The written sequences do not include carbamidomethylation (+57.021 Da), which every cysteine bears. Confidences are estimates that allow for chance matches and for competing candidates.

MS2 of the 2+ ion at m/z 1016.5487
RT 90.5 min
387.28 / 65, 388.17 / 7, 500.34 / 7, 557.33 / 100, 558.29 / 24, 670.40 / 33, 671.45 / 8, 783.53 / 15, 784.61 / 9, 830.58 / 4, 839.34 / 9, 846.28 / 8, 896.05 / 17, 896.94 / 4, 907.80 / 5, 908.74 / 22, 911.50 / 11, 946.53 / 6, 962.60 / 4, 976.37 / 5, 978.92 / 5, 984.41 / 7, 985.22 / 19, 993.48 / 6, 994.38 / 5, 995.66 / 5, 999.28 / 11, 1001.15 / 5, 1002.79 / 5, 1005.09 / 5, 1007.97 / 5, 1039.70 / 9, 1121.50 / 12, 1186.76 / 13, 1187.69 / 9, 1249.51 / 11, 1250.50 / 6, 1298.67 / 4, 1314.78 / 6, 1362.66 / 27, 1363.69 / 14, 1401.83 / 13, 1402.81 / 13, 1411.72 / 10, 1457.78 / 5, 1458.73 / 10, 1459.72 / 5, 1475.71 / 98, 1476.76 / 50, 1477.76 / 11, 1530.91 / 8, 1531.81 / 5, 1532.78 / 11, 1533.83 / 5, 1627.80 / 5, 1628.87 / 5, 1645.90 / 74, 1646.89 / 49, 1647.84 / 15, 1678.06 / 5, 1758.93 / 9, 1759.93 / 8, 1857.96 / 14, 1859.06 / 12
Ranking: {"AAVLM[+15.9949]ESQM[+15.9949]QQLIGILVR": "99%"}
Modified residues: oxidation on M5 and oxidation on M9; Elemental formula: C87H154N24O27S2; Mass error: -1.4 ppm; Intensity explained: 83%; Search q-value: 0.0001; Species: Escherichia coli; Order taken from the database: A1-V3
Peaks accounted for: y_5 = 557.33 | b_13 = 1475.71 | b_15 = 1645.90 | y_3 = 387.28 | b_13 M+1 = 1476.76 | b_15 M+1 = 1646.89 | y_6 = 670.40 | b_12 = 1362.66 | y_5 M+1 = 558.29 | y_15^2+ = 896.05 | y_7 = 783.53 | b_17 = 1857.96 | b_12 M+1 = 1363.69 | y_10 = 1186.76 | y_12 = 1401.83 | y_12 M+1 = 1402.81 | b_17 M+1 = 1859.06 | b_10 = 1121.50 | b_11 = 1249.51 | y_8 = 911.50 | b_14 = 1532.78 | b_13-NH3 = 1458.73 | y_10 M+1 = 1187.69 | y_9 = 1039.70 | b_16 = 1758.93 | y_7 M+1 = 784.61 | y_14^2+ = 839.34 | y_6 M+1 = 671.45 | b_8 = 846.28 | y_13 = 1530.91 | b_16 M+1 = 1759.93 | y_3 M+1 = 388.17 | y_4 = 500.34 | y_11 = 1314.78 | b_11 M+1 = 1250.50 | b_9 = 993.48 | b_15-H2O = 1627.80 | b_14 M+1 = 1533.83 | b_13-NH3 M+1 = 1459.72 | b_9-NH3 = 976.37 | y_13 M+1 = 1531.81 | b_13-H2O = 1457.78 | y_14-H2O^2+ = 830.58

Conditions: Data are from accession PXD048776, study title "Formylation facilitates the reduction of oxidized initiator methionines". In terms of species, the sample is from Escherichia coli. Recorded for this sample: method: C18 nanoLC, Orbitrap Fusion Lumos, positive mode, DDA CID. Peptides were generated by digestion with trypsin. Tandem mass spectra were obtained by CID. Fragment tolerance: 0.5 m/z.